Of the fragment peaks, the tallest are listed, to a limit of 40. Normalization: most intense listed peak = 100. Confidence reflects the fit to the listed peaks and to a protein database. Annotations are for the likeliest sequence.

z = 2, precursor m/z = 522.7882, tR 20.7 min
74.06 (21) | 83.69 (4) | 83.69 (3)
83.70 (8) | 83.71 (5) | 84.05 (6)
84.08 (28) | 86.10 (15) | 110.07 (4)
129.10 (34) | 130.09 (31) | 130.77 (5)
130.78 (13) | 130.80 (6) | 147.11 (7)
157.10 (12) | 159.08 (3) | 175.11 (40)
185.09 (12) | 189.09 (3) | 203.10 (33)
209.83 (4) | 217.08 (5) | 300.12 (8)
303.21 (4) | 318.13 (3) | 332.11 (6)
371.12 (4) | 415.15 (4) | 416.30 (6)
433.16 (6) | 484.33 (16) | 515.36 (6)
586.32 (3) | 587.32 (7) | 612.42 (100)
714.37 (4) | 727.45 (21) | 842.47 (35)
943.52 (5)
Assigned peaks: 147.11 = y1, 303.21 = y2, 416.30 = y3, 515.36 = y4, 612.42 = y5, 727.45 = y6, 842.47 = y7, 943.52 = y8, 203.10 = b2, 318.13 = b3, 433.16 = b4, 129.10 = y1-H2O, 130.09 = y1-NH3, 185.09 = b2-H2O, 300.12 = b3-H2O, 415.15 = b4-H2O, 74.06 = a1, 175.11 = a2, 189.09 = internal TD-CO, 217.08 = internal TD, 332.11 = internal TDD, 84.08 = immonium K-NH3, 86.10 = immonium L/I
Top hit: TTDDPVIRK
Conf.: very high, 99%
Other possibilities: none
Mods: none
Formula: C44H77N13O16
Monoisotopic mass: 1043.5611 Da
Mass error: +0.7 ppm
Share of listed intensity explained: 80%
Backbone bonds with an ion: 8 of 8
Source protein: Eukaryotic translation initiation factor 3 subunit D (EIF3D, O15371)
Position in protein: 229-237
Species: Homo sapiens
Order taken from the database: none

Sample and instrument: The sample was taken from Homo sapiens. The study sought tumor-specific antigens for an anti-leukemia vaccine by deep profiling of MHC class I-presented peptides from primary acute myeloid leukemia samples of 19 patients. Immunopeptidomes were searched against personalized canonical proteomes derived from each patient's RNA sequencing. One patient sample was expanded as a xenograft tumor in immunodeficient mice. Experimental condition: material: leukemic blasts; clinical group: acute myeloid leukemia; extract: MHC class I peptides. The experiment did not involve protease digestion of the sample. Instrument used: Q Exactive HF.